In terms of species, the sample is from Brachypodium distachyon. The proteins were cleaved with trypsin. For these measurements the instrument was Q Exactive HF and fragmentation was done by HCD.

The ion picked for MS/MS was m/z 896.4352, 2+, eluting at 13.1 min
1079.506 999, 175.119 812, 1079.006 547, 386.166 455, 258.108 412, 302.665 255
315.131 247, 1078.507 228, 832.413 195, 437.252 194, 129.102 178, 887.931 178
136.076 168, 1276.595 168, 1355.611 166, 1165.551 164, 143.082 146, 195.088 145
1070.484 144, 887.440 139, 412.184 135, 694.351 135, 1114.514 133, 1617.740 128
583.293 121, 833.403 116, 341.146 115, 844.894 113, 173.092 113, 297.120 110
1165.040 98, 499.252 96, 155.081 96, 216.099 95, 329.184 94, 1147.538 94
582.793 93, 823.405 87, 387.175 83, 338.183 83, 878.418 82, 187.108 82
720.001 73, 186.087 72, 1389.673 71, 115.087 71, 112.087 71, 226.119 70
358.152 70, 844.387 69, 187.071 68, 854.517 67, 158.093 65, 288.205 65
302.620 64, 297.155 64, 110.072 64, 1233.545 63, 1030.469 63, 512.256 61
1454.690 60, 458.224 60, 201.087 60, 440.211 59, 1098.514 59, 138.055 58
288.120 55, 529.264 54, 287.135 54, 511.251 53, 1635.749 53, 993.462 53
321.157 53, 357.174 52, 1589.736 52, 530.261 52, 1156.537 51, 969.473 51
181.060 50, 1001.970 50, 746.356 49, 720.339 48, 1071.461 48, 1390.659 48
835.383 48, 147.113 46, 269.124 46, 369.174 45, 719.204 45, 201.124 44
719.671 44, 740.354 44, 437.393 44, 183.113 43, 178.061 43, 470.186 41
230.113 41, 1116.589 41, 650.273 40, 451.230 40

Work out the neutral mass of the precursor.
Evaluating 2 × (m/z − 1.00728) gives 1790.856 Da.

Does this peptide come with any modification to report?
Yes, acetylation on the N-terminus.

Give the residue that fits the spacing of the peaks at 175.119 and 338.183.
Taking the difference yields 163.064, in agreement with tyrosine (Y), residue mass 163.063.

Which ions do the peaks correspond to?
{"y1": 175.119, "y2": 338.183, "y3": 437.252, "y6": 694.351, "y7": 823.405, "y10(2+)": 582.793, "b2": 187.071, "b3": 315.131, "b4": 386.166, "b5": 499.252, "b9": 969.473, "b10": 1098.514, "b13": 1355.611, "b14": 1454.690, "b15": 1617.740, "y1-NH3": 158.093, "y2-NH3": 321.157, "y10-NH3": 1147.538, "y11-NH3": 1276.595, "y12-NH3": 1389.673, "b3-H2O": 297.120, "a3": 287.135, "precursor-H2O(2+)": 887.440, "precursor-NH3(2+)": 887.931, "int(EGA)": 258.108, "int(GAEV)": 357.174, "Imm-R-NH3": 112.087, "Imm-Y": 136.076, "y10(2+) 13C": 583.293}

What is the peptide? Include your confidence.
(ac)-GSQAIEANREGAEVYR (prob. 0.99)

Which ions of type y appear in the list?
y1, y2, y3, y6, y7 and y10.